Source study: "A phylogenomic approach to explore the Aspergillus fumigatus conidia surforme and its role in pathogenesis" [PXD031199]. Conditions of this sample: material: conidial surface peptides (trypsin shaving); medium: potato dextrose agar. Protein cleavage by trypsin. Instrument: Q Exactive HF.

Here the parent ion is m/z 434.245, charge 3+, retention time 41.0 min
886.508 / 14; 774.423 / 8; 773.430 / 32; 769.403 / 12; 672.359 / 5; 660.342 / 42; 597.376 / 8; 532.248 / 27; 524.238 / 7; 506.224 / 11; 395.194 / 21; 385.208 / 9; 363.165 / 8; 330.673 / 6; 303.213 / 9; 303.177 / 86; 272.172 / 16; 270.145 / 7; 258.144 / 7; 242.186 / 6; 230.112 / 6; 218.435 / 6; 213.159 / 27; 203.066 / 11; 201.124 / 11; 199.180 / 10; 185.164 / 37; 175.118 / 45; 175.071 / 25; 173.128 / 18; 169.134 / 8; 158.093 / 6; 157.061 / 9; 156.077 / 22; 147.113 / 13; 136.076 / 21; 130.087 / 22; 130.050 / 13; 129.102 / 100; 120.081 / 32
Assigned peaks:
175.118 → y1+ +R
303.177 → y2+ +Q
532.248 → y4+ +ND
660.342 → y5+ +K
330.673 → y5++
773.430 → y6+ +L
886.508 → y7+ +L
203.066 → b2+ +DS
158.093 → y1-NH3+
175.071 → a2+
Possible sequences: {"DSIVLLKNDQR": 0.99}
PTMs: none
Calculated monoisotopic mass: 1299.7147 Da
Intensity explained: 38%
Bond coverage: 7 of 10
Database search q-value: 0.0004
Precursor neutral mass: 1299.713 Da